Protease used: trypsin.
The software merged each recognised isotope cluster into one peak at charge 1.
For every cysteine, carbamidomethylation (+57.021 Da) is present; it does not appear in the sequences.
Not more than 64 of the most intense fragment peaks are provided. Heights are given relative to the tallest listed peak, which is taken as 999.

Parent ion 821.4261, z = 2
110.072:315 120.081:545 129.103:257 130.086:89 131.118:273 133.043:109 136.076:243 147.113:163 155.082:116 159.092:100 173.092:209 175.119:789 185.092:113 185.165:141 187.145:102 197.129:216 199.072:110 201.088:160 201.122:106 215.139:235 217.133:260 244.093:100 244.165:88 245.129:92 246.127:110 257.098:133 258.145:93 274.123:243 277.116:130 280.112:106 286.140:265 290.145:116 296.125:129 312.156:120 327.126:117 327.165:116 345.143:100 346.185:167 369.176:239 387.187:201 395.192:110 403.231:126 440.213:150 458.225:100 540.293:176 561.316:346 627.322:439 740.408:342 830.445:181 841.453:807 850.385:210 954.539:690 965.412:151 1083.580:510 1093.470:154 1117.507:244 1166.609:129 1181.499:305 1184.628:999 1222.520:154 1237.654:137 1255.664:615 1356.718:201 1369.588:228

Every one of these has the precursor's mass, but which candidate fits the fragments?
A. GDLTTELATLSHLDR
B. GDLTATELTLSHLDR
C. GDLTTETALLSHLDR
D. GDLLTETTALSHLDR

Select B (GDLTATELTLSHLDR).

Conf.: firm
Assignments:
* 110.072 = immonium H
* 155.082 = int. TA-H2O
* 173.092 = int. TA
* 175.119 = y1
* 187.145 = int. LT-CO
* 197.129 = int. LT-H2O
* 201.122 = int. LS
* 215.139 = int. LT
* 258.145 = a3
* 286.140 = b3
* 290.145 = y2
* 369.176 = b4-H2O
* 387.187 = b4
* 403.231 = y3
* 440.213 = b5-H2O
* 458.225 = b5
* 540.293 = y4
* 627.322 = y5
* 740.408 = y6
* 841.453 = y7
* 954.539 = y8
* 1083.580 = y9
* 1166.609 = y10-H2O
* 1184.628 = y10
* 1237.654 = y11-H2O
* 1255.664 = y11
* 1356.718 = y12